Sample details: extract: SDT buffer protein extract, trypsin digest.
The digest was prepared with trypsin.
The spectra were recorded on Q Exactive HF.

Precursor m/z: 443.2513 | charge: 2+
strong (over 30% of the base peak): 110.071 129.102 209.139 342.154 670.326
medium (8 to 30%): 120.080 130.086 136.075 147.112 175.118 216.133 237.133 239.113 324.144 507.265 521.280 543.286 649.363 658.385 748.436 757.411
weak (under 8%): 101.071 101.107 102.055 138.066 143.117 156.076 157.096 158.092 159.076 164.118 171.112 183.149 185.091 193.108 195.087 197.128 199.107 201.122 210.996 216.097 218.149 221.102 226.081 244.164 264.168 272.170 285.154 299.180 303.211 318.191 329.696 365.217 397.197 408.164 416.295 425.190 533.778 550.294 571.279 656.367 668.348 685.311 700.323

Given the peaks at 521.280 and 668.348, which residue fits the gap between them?
It works out to 147.068, which fits phenylalanine (F) (residue mass 147.068).

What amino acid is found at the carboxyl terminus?
Lysine, K.

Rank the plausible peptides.
1) HVVGQFAK 0.99

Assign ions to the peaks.
147.112,y1
218.149,y2
365.217,y3
550.294,y5
649.363,y6
748.436,y7
237.133,b2
521.280,b5
668.348,b6
129.102,y1-H2O
130.086,y1-NH3
201.122,y2-NH3
318.191,b3-H2O
209.139,a2
285.154,int VGQ
101.071,imm Q
101.107,imm K
110.071,imm H
120.080,imm F

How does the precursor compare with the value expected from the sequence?
We calculate m/z 443.2507, so the error is +1.4 ppm.

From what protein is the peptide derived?
Sperm-associated antigen 6 (LOC116290057, A0A6P8HJY2, Actinia tenebrosa), residues 431 to 438.